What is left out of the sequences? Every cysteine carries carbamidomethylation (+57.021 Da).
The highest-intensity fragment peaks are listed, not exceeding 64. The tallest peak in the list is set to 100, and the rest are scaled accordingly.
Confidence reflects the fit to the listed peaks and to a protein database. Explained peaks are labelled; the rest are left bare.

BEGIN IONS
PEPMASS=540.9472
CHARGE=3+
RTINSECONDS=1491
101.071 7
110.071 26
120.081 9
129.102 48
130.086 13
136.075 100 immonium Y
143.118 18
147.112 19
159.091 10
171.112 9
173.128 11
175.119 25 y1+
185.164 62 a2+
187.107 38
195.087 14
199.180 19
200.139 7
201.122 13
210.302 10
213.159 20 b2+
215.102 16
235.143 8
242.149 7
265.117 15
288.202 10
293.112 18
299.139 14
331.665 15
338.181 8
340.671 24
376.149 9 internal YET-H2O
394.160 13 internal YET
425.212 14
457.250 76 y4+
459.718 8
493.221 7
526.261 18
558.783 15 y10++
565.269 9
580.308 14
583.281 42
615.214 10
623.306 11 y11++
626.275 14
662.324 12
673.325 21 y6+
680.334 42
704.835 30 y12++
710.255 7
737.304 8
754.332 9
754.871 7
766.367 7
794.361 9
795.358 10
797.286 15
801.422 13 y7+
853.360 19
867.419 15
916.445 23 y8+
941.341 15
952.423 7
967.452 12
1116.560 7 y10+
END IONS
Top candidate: IVYETVDKTDPNAR
Reliability: very strong, 99%
Modified residues: none
Calculated monoisotopic mass: 1619.8155 Da
Error: +2.6 ppm
Matched intensity: 37%
From protein: Uncharacterized protein LOC116293369 (LOC116293369, A0A6P8HJT9)
Neutral mass: 1619.820 Da
Residues the ladder does not order: I1-V2, T5-V6, T9-D10, P11-A13
Probably co-isolated: YYGHSMSDPGTSYR [z=3] - 338.181 (y2+) | 425.212 (y3+) | 526.261 (y4+) | 583.281 (y5+) | 680.334 (y6+) | 795.358 (y7+) | 941.341 (b8+)

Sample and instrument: Sampled organism(s): Actinia fragacea. Sample details: material: nematocysts; extract: SDT buffer protein extract, trypsin digest. Digestion: trypsin. Instrument for these spectra: Q Exactive HF.